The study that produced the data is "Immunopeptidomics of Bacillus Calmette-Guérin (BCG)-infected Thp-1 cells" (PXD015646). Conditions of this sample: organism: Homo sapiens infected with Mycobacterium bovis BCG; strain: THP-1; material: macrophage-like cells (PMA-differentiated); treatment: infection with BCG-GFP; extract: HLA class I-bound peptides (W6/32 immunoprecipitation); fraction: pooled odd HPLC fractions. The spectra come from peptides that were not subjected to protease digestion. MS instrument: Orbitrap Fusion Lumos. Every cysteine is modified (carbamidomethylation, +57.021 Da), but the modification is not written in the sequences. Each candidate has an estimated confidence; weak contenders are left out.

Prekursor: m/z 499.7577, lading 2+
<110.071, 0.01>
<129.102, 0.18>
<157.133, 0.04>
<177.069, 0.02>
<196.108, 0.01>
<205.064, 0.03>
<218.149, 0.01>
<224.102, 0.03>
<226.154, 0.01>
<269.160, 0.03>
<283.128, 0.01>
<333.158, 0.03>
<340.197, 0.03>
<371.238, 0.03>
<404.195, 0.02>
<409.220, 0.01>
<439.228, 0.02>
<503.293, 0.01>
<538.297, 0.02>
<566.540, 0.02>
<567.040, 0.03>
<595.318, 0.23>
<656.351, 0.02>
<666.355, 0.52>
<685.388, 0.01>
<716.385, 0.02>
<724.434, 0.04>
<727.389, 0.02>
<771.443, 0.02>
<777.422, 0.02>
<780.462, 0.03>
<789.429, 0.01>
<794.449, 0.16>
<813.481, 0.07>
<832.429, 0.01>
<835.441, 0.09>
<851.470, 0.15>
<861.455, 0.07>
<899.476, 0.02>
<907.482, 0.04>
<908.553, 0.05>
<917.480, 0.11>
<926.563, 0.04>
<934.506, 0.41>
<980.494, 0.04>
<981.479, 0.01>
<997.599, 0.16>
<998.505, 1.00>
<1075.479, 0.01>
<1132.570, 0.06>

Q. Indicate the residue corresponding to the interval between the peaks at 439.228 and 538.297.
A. Here the gap is 99.069, a match for valine (V) with its residue mass of 99.068.

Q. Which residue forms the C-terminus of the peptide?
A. Residue: tyrosine (Y).

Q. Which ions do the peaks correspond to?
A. [(283.128, "y(2)"), (439.228, "y(3)"), (538.297, "y(4)"), (595.318, "y(5)"), (666.355, "y(6)"), (794.449, "y(7)"), (851.470, "y(8)"), (205.064, "b(2)"), (333.158, "b(3)"), (404.195, "b(4)"), (716.385, "b(7)"), (409.220, "b(8)^2+"), (777.422, "y(7)-NH3"), (269.160, "b(3)-CH4SO"), (340.197, "b(4)-CH4SO"), (177.069, "a(2)"), (998.505, "precursor")]

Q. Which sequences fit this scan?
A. M(+15.99)GKAGVRTY
Match confidence: secure
Close rivals: none found

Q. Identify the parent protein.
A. Versican core protein (VCAN, P13611, Homo sapiens), residues 222 to 230.